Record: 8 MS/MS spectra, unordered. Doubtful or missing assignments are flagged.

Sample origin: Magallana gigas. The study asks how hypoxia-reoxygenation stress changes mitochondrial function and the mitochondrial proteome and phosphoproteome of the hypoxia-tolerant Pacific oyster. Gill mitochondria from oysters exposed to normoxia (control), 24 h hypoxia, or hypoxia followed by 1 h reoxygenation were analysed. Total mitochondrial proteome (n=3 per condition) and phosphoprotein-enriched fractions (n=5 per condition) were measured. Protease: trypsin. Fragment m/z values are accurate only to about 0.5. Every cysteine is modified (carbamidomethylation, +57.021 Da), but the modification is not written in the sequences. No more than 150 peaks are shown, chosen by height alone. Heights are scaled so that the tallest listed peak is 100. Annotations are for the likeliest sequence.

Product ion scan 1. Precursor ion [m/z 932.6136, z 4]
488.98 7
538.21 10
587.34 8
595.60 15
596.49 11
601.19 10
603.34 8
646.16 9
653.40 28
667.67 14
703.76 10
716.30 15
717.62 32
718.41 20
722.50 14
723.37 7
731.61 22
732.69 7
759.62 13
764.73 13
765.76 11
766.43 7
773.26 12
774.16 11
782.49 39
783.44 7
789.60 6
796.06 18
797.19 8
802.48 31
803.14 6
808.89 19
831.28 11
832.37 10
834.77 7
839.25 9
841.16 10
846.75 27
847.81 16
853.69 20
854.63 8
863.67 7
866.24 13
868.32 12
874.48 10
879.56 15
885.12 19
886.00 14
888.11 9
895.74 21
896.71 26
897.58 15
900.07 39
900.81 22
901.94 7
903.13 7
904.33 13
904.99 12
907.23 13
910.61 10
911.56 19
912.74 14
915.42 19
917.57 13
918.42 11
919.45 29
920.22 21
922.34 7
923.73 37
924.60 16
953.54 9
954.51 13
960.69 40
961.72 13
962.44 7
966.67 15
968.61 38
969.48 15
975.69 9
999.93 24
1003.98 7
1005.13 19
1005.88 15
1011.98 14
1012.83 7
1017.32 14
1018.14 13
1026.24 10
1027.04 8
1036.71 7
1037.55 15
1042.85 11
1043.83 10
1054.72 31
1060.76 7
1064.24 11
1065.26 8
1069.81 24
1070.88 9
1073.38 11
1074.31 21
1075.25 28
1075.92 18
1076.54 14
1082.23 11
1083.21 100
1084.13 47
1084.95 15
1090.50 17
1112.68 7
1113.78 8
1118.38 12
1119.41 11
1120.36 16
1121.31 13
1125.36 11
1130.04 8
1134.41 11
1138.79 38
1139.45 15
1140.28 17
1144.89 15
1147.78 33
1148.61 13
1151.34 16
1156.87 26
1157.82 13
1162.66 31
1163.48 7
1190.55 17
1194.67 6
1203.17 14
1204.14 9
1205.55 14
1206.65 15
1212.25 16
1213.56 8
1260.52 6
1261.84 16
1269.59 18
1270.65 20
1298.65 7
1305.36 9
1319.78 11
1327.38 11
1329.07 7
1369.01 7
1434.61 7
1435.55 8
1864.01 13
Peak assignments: none
ID: none found
Neutral mass: 3726.425 Da

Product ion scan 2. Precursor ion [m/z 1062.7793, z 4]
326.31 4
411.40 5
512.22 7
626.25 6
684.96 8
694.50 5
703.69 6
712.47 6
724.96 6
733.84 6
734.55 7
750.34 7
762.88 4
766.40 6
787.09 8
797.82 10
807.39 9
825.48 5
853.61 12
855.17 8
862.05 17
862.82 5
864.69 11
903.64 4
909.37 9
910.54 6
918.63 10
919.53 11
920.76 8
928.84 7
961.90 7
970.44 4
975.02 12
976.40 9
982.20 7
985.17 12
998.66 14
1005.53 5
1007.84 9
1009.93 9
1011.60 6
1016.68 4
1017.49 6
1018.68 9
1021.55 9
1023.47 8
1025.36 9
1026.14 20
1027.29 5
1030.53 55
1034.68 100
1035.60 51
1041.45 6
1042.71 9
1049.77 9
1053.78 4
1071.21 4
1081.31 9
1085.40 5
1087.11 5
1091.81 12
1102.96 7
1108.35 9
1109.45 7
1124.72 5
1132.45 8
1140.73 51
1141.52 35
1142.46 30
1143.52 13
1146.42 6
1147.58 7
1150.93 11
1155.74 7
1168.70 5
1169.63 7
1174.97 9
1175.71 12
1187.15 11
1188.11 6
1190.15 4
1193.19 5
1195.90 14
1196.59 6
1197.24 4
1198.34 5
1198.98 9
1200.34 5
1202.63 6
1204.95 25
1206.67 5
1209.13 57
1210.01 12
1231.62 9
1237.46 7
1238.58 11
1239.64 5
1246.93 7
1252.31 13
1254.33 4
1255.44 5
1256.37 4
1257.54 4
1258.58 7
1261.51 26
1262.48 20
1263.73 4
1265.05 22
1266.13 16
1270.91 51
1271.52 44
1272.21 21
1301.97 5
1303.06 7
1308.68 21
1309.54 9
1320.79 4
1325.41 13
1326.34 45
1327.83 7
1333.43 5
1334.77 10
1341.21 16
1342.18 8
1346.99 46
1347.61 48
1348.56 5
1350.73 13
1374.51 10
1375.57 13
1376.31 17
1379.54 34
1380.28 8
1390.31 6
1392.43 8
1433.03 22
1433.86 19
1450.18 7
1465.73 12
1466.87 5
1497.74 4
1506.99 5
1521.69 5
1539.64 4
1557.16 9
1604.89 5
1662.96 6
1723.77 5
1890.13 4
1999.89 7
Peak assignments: none
ID: no peptide assigned
Neutral mass: 4247.088 Da

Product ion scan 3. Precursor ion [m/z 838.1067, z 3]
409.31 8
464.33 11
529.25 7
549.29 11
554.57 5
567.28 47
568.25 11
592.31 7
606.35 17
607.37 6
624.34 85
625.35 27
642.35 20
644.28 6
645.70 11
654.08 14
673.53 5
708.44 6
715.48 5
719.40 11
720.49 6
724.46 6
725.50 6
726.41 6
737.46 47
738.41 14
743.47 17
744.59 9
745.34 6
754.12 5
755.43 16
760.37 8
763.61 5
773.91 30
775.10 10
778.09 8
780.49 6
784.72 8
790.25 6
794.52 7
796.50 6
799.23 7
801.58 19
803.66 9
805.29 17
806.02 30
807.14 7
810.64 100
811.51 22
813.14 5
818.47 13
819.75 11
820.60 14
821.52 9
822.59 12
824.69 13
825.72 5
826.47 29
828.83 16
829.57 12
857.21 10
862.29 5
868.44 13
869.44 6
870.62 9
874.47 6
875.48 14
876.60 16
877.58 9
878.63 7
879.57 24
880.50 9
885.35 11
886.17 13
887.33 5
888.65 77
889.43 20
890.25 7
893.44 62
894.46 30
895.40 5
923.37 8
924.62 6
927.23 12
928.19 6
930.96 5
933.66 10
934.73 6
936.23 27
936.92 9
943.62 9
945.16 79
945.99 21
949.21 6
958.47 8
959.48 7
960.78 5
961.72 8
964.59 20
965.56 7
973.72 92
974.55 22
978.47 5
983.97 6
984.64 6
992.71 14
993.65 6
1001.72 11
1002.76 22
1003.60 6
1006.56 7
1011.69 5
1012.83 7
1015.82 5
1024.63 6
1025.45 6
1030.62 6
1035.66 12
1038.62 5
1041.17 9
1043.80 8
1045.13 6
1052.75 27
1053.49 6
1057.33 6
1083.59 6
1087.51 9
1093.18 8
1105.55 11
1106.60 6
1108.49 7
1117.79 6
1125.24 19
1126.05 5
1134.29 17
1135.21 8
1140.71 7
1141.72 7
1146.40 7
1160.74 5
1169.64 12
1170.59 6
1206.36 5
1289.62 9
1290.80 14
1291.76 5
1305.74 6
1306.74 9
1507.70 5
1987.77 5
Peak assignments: none
ID: unassigned
Neutral mass: 2511.298 Da

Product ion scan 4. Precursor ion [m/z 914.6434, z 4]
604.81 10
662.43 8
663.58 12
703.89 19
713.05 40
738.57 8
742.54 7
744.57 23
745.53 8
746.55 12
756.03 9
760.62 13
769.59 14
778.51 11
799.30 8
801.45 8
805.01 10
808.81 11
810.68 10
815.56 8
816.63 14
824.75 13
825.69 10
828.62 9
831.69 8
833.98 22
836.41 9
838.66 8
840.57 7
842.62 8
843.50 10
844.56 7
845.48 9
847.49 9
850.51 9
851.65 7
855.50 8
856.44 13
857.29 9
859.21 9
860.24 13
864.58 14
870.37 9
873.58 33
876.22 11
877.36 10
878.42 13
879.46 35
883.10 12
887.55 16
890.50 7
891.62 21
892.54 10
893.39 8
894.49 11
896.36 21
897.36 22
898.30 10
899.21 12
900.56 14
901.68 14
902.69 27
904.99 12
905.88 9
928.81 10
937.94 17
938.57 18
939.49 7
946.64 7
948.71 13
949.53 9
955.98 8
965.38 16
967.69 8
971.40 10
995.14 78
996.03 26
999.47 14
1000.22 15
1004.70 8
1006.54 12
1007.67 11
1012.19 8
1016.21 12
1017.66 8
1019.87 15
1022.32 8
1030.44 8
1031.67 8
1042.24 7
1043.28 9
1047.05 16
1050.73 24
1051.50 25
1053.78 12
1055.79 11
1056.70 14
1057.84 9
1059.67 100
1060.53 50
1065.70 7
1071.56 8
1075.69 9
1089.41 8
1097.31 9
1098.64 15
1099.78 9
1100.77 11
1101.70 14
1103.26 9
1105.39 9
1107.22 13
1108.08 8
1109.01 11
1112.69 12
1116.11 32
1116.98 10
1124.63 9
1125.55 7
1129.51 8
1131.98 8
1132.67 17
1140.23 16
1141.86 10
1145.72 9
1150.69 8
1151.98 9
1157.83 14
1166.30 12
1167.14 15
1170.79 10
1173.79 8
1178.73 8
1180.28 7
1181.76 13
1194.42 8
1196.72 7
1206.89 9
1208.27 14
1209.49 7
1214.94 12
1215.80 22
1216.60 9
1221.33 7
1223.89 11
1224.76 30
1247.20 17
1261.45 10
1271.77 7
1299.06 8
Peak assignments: none
ID: no reliable match
Neutral mass: 3654.544 Da

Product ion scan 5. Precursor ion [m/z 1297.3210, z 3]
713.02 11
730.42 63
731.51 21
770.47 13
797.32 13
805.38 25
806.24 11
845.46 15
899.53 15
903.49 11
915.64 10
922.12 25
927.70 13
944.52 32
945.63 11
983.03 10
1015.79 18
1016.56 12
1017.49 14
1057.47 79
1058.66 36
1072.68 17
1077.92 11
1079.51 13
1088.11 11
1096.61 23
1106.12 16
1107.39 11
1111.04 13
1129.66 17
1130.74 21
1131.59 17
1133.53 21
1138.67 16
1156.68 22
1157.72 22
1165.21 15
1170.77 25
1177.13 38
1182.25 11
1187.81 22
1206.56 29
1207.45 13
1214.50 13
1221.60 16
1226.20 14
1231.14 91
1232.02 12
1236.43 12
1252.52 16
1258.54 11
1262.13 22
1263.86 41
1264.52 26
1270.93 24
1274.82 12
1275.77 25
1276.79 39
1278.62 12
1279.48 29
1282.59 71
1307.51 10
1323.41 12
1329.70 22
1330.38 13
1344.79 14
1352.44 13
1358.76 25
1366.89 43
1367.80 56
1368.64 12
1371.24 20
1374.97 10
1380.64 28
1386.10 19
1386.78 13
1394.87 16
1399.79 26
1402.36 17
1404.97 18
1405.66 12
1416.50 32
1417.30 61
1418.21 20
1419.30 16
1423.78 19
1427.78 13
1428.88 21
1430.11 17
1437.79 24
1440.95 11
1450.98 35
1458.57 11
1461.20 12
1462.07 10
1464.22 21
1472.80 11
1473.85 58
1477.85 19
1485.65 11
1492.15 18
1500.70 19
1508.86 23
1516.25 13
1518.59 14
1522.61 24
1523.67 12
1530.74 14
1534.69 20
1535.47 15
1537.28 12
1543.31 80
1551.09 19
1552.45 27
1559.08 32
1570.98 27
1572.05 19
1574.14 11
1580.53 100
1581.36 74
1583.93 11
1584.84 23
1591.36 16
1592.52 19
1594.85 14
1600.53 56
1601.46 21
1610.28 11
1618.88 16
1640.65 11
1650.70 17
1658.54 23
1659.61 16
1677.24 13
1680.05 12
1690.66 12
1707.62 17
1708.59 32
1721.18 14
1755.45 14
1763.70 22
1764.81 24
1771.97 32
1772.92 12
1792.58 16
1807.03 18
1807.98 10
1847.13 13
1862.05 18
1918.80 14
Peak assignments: none
ID: no reliable match
Neutral mass: 3888.941 Da

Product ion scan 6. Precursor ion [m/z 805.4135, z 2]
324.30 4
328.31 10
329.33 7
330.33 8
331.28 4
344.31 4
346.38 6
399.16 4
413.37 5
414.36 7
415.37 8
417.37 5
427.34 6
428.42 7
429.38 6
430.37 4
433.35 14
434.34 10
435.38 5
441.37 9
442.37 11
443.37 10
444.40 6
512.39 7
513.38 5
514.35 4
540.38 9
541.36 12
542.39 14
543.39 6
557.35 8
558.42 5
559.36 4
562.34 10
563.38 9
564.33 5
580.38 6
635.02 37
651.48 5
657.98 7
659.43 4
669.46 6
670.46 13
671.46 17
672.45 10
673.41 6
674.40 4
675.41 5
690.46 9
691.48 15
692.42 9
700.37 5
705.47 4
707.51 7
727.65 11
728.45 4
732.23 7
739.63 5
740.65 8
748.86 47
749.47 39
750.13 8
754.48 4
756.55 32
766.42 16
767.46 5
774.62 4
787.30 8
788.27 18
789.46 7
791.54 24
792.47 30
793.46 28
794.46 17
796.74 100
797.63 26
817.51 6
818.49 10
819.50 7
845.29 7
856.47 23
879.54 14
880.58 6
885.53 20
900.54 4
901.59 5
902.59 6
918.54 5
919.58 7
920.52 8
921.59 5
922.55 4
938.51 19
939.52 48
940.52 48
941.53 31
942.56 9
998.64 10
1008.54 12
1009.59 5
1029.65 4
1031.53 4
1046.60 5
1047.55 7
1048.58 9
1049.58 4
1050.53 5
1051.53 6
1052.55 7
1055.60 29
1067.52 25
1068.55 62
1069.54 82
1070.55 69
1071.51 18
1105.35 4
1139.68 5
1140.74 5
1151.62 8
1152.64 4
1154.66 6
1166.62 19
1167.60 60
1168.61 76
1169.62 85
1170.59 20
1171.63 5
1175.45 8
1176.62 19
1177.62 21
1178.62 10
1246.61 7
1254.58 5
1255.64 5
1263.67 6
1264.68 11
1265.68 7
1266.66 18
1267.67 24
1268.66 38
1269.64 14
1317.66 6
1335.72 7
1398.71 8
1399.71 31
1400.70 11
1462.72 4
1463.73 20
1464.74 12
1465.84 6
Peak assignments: 792.47 y7, 939.52 y8 +F, 1052.55 y9 +L, 1268.66 y11 +SE, 635.02 y11(2+), 691.48 y12(2+) +L, 748.86 y13(2+) +D, 671.46 b6, 818.49 b7 +F, 1335.72 b12, 1463.73 b13 +K, 675.41 y6-H2O, 324.30 b3-H2O, 540.38 b5-H2O, 1317.66 b12-H2O, 796.74 parent-H2O(2+), 1269.64 y11 M+1, 1464.74 b13 M+1
ID: LDLSELFVSCNGKK
Est. probability: 80%
Neutral mass: 1608.812 Da

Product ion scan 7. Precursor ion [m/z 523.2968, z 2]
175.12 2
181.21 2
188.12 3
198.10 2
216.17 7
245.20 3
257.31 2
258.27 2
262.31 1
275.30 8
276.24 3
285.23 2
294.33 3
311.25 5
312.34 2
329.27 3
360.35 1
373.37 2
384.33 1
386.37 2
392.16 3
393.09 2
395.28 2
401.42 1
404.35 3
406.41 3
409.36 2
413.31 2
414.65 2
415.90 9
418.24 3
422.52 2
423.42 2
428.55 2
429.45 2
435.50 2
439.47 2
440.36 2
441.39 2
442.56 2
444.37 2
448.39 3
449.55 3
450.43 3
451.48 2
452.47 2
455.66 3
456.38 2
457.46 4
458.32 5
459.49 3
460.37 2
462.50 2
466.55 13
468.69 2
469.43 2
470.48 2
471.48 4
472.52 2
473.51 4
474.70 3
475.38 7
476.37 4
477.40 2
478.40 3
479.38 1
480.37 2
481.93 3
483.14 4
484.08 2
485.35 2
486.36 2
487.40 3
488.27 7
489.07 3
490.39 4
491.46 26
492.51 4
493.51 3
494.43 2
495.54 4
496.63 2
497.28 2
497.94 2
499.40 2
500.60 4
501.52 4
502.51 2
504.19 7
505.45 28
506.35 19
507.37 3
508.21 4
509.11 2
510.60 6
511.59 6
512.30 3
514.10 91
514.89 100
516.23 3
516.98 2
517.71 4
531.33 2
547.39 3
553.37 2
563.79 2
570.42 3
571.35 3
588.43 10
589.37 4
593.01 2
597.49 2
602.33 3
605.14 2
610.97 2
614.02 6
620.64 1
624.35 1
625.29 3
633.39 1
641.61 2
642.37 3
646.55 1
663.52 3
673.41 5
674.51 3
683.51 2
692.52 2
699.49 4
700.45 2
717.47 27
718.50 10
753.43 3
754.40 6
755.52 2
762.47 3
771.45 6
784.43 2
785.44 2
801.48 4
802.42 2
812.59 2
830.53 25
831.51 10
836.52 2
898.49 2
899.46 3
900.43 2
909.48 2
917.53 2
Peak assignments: 275.30 y2 +KK, 404.35 y3 +E, 475.38 y4 +A, 588.43 y5 +L, 717.47 y6 +E, 830.53 y7 +I, 415.90 y7(2+), 466.55 y8(2+) +T, 216.17 b2 +NT, 329.27 b3 +I, 642.37 b6 +ELA, 771.45 b7 +E, 899.46 b8 +K, 570.42 y5-H2O, 699.49 y6-H2O, 812.59 y7-H2O, 311.25 b3-H2O, 440.36 b4-H2O, 553.37 b5-H2O, 753.43 b7-H2O, 754.40 b7-NH3, 188.12 a2, 514.10 parent-H2O(2+), 589.37 y5 M+1, 718.50 y6 M+1, 755.52 b7-NH3 M+1, 831.51 y7 M+1, 900.43 b8 M+1
ID: NTIELAEKK
Est. probability: 99%
Theoretical neutral mass: 1044.5815 Da
Neutral mass: 1044.579 Da
Stretches of unproven order: none

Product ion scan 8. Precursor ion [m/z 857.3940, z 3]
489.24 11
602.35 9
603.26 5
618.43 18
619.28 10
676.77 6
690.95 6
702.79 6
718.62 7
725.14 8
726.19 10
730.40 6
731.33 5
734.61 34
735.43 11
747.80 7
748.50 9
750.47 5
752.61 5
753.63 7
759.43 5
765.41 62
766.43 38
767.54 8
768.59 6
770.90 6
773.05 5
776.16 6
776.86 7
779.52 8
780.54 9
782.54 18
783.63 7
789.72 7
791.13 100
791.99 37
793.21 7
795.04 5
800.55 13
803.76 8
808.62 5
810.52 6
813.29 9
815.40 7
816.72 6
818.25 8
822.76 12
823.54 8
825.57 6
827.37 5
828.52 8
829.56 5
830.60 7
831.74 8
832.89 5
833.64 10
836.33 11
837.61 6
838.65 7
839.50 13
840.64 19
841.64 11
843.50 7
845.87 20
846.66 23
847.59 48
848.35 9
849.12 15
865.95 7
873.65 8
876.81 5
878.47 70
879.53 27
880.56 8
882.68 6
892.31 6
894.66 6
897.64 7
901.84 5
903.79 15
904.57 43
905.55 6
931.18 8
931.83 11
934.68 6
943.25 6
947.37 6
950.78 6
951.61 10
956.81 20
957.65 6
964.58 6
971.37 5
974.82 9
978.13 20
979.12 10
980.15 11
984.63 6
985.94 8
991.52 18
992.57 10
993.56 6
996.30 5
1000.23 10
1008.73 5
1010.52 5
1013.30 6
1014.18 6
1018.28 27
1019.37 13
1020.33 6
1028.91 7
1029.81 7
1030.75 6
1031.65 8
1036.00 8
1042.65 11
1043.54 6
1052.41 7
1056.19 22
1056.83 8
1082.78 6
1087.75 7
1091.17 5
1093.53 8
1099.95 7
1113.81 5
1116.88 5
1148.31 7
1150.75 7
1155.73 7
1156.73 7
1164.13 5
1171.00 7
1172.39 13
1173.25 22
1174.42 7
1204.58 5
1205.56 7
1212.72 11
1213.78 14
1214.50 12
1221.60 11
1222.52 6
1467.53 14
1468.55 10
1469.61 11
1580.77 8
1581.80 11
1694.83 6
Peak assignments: none
ID: not identified
Neutral mass: 2569.160 Da